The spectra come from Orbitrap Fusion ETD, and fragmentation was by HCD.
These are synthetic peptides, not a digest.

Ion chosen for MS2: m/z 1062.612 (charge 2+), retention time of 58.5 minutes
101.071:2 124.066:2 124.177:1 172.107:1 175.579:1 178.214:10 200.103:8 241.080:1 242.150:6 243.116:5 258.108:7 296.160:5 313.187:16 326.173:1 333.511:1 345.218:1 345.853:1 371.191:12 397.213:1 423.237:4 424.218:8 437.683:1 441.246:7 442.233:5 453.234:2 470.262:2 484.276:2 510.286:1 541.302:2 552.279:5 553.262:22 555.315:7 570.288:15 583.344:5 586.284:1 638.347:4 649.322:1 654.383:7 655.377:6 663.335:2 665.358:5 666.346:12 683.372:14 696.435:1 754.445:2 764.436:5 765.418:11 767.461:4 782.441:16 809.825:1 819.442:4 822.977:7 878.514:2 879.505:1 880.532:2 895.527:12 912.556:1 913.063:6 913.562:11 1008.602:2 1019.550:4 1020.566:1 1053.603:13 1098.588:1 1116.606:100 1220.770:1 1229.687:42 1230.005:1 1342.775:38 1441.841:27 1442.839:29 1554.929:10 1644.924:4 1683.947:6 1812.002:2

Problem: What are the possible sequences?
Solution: QALQEIVILPSLRPELFTG (very strong)

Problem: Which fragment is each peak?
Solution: 101.071: a1; 172.107: a2; 200.103: b2; 242.150: int LQ; 258.108: int QE; 296.160: b3-NH3; 313.187: b3; 371.191: int LQE; 423.237: b4-H2O; 424.218: b4-NH3; 441.246: b4; 442.233: int ALQE; 470.262: int QEIV; 484.276: int LQEI; 552.279: b5-H2O; 553.262: b5-NH3; 570.288: b5; 655.377: a6; 663.335: y6; 665.358: b6-H2O; 666.346: b6-NH3; 683.372: b6; 754.445: a7; 764.436: b7-H2O; 765.418: b7-NH3; 782.441: b7; 819.442: y7; 895.527: b8; 1008.602: b9; 1019.550: y9; 1020.566: y9 iso1; 1053.603: p-H2O++; 1098.588: y10-H2O; 1116.606: y10; 1229.687: y11; 1342.775: y12; 1441.841: y13; 1442.839: y13 iso1; 1554.929: y14